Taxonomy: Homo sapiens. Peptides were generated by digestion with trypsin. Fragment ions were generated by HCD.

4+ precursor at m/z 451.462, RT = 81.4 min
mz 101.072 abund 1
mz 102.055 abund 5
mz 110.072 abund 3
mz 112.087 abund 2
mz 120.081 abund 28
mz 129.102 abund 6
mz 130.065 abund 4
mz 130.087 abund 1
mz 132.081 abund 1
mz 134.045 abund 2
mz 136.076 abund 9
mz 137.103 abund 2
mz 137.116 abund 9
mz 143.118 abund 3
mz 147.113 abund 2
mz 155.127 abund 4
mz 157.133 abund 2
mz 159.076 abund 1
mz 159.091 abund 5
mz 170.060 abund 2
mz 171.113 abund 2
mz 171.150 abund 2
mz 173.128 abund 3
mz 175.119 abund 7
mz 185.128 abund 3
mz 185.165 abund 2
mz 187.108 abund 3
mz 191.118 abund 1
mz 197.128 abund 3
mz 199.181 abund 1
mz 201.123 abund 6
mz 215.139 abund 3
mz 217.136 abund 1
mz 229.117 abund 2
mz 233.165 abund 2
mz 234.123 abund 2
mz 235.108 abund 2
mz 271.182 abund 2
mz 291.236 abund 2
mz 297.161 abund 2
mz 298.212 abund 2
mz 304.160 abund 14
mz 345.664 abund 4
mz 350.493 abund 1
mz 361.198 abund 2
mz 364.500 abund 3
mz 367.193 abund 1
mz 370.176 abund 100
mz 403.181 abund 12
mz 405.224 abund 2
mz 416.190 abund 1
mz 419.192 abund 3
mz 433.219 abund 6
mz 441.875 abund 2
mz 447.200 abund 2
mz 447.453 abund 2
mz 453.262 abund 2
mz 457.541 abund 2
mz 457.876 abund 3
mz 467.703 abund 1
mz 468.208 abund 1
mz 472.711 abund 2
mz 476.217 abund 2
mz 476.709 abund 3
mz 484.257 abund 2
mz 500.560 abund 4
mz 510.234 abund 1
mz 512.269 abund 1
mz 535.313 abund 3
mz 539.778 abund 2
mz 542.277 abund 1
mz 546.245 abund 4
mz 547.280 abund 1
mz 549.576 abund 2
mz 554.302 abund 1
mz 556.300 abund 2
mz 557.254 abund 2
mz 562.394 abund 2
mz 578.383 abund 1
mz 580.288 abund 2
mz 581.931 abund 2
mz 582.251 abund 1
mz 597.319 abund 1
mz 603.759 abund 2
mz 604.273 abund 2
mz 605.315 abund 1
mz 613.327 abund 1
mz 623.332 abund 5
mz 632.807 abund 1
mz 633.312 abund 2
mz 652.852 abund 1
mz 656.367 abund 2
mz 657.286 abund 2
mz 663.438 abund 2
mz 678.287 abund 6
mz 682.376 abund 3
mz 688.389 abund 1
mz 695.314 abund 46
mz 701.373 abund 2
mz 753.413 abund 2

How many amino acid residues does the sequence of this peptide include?
Peptide length = 13 residues.

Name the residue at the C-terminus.
Arginine (R).

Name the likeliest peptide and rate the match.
{"RFEFDFRDRDDER": "very high, 99%"}

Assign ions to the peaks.
y8+++ (370.176) | b5+ (695.314) | imm F (120.081) | y2+ (304.160) | y1+ (175.119) | b3+ (433.219) | b5-NH3+ (678.287) | imm E (102.055) | y5++ (345.664) | b11+++ (500.560) | y8-NH3++ (546.245) | y3+ (419.192) | y10+++ isotope (457.876) | y9-NH3++ (603.759) | precursor-NH3++++ (447.200) | y10+++ (457.541) | y12+++ (549.576) | b4+ (580.288) | a3+ (405.224) | b8++ (557.254) | y7-NH3++ (472.711) | imm R-NH3 (112.087) | precursor-NH3++++ isotope (447.453) | b3-NH3+ (416.190)

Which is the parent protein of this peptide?
GRB10-interacting GYF protein 2 (GIGYF2, Q6Y7W6), residues 254 to 266.

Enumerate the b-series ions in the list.
b3, b4, b5, b8 and b11.

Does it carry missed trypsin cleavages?
The chain stayed uncut after R1, R7 and R9, which makes 3.